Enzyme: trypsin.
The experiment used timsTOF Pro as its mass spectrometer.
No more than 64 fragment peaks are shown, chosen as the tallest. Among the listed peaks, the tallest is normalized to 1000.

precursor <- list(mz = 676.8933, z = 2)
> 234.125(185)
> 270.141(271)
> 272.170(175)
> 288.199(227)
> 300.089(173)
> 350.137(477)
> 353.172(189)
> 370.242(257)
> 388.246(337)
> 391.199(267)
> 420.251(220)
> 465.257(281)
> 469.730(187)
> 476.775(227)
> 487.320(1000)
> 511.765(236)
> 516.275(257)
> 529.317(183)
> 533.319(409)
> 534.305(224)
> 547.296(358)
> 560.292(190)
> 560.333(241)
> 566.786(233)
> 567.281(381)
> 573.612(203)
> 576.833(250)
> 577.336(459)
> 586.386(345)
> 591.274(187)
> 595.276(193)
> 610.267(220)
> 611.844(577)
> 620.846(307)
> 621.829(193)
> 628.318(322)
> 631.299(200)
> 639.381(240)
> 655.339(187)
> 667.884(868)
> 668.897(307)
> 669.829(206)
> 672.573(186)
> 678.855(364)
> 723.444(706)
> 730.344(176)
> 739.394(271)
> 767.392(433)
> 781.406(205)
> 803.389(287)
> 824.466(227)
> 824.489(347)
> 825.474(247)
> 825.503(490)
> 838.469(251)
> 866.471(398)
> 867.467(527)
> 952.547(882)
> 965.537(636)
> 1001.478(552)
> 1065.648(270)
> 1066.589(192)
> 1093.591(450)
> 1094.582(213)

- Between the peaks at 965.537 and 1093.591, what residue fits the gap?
  Taking the difference yields 128.054, in agreement with glutamine (Q), residue mass 128.059.

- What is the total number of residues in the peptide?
  It has 12 residues.

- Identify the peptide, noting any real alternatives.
  LSSLQTHVVQLK
Probability correct: 0.99

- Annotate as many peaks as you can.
  y4 = 487.320 | y8 = 952.547 | p-18^2 = 667.884 | y6 = 723.444 | b9 = 965.537 | y11-17^2 = 611.844 | b10 = 1093.591 | b7 = 767.392 | y9^2 = 533.319 | b8 = 866.471 | b10^2 = 547.296 | y7 = 824.489 | y5 = 586.386 | y3 = 388.246 | b3-18 = 270.141 | y3-18 = 370.242 | a8 = 838.469 | y10^2 = 576.833 | y8^2 = 476.775

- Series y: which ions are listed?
  y3, y4, y5, y6, y7, y8, y9 and y10.